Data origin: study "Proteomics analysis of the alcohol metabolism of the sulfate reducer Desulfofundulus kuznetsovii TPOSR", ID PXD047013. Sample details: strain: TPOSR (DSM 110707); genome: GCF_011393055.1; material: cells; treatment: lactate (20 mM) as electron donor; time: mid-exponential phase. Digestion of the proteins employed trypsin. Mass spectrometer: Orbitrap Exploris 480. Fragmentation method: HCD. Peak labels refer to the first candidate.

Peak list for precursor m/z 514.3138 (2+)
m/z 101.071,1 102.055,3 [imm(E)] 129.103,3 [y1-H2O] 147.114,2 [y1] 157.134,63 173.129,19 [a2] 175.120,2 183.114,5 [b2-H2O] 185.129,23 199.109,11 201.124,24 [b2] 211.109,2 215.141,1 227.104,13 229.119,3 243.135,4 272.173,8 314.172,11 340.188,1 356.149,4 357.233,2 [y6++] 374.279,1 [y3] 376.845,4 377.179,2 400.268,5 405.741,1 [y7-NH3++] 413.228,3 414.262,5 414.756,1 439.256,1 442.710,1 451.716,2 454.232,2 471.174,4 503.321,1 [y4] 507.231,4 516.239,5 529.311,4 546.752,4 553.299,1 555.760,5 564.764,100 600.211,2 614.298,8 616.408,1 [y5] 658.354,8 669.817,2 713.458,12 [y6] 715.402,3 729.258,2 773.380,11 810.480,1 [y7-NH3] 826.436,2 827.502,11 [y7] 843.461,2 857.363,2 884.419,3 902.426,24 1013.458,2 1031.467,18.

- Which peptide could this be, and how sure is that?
  SINPLEVKK
Probability: 99%
Could also be: none close
Apparently also in the isolation window: AIEVPEEDEEKPR, charge 3, m/z 514.26; its peaks: 175.120 y1, 185.129 b2, 272.173 y2, 314.172 b3, 400.268 y3, 529.311 y4, 658.354 y5, 773.380 y6, 902.426 y7, 1031.467 y8